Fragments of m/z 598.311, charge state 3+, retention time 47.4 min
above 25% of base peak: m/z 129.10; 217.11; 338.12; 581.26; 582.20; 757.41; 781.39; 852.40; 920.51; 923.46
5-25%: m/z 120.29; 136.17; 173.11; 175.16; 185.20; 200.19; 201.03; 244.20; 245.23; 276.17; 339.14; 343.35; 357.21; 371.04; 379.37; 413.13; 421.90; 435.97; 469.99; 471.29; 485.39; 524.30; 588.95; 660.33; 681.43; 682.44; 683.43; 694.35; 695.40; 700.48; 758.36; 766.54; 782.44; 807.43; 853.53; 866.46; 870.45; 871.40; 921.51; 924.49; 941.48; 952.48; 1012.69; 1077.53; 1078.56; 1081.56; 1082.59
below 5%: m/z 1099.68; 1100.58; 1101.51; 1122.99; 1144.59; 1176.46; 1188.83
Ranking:
  KQSELNGIAASLGADYR [confident]
Molecular formula: C76H125N23O27
Monoisotopic mass: 1791.9115 Da
Intensity explained: 59%
Backbone bonds with an ion: 11 of 16
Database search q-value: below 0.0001
Protein match: DNA topoisomerase 2-binding protein 1 (TOPBP1, Q92547)
Location: 919-935
Protein's organism: Homo sapiens
Neutral mass: 1791.911 Da
Peak labels:
b2++: 129.10
Y immonium: 136.17
y1: 175.16
y2: 338.12
b7++: 379.37
b8++: 435.97
b9++: 471.29
y4: 524.30
y5: 581.26
y5 iso1: 582.20
b6-H2O: 682.44
y6: 694.35
b6: 700.48
b7: 757.41
b7 iso1: 758.36
y7: 781.39
y7 iso1: 782.44
y8: 852.40
y8 iso1: 853.53
b8: 870.45
b8 iso1: 871.40
y9: 923.46
y9 iso1: 924.49
b9: 941.48
b10: 1012.69
b11-H2O: 1081.56
b11-H2O iso1: 1082.59
b11: 1099.68
b11 iso1: 1100.58

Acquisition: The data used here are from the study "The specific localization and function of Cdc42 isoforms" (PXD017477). Derived from Homo sapiens. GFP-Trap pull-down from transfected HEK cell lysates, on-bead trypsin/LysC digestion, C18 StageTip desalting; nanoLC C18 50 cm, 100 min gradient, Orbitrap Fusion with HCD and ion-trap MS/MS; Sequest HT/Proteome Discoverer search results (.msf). Experimental condition: strain: HEK; material: cell lysate; extract: GFP-Trap immunoprecipitation, on-bead trypsin/LysC digest; time: 2 days after transfection. The sample was digested using trypsin. Mass spectrometer Orbitrap Fusion, fragmentation HCD. Fragment m/z values are accurate only to about 0.5.